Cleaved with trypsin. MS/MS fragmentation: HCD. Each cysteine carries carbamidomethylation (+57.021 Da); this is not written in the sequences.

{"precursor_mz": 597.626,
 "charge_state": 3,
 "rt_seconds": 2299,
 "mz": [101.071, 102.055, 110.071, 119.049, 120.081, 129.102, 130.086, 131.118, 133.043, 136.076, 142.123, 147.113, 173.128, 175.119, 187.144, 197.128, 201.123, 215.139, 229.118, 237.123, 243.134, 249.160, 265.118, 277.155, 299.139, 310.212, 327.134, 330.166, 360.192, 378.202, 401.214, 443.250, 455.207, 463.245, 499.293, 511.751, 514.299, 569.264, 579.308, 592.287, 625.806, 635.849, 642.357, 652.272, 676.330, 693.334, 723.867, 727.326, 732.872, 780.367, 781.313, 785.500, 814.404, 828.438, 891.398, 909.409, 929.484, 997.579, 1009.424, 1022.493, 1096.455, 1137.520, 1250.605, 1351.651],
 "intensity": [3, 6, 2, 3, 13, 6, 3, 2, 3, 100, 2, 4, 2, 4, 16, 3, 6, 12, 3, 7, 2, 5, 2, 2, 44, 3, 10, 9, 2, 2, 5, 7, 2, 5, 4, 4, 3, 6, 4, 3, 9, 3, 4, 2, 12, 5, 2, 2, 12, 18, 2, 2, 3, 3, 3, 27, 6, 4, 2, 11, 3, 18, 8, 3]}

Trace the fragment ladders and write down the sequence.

The precursor, m/z 597.626 with charge state 3+, has neutral mass 1789.856 Da.

Reading from the C-terminal end, the y series starts at water plus a proton (19.018):
y1 147.113: +128.095 = K
y3 463.245: +316.132 = tentatively C(+57.02) + R, order unknown
y4 592.287: +129.042 = E
y5 693.334: +101.047 = T
y6 780.367: +87.033 = S
y7 909.409: +129.042 = E
y8 1022.493: +113.084 = L/I
y9 1137.520: +115.027 = D
y10 1250.605: +113.085 = L/I
y11 1351.651: +101.046 = T
Mass difference, last y ion to MH+: 439.21 = a gap, not read here

The steps fix [gap 439.21]TLDLESTE[gap 316.132]K, where a mass stands for residues that they leave open. I and L are not distinguished.

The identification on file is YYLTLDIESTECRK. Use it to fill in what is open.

The gap of 439.21 is YYL, calculated 439.211.
The gap of 316.132 is C(cam)R, calculated 316.132.
The whole peptide comes to 1789.856 Da, against 1789.856 measured.

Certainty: 0.99
Matched peaks:
* 136.076 = immonium Y
* 299.139 = a2+
* 909.409 = y7+
* 780.367 = y6+
* 1137.520 = y9+
* 187.144 = int. LT-CO
* 676.330 = y11++
* 215.139 = int. LT
* 732.872 = y12++
* 1022.493 = y8+
* 327.134 = b2+
* 330.166 = int. TLD
* 625.806 = y10++
* 1250.605 = y10+
* 443.250 = int. LTLD
* 129.102 = y1-H2O+
* 201.123 = int. LD-CO
* 569.264 = y9++
* 102.055 = immonium E
* 693.334 = y5+
* 249.160 = int. YL-CO
* 463.245 = y3+
* 511.751 = y8++
* 147.113 = y1+
* 1351.651 = y11+
* 197.128 = int. LT-H2O
* 229.118 = int. LD
* 592.287 = y4+
* 133.043 = immonium C(cam)
* 891.398 = y7-H2O+
* 130.086 = y1-NH3+
* 814.404 = y13++
* 277.155 = int. YL
* 723.867 = y12-H2O++
* 243.134 = int. IE
* 360.192 = int. YLT-H2O
* 378.202 = int. YLT
* 455.207 = y7++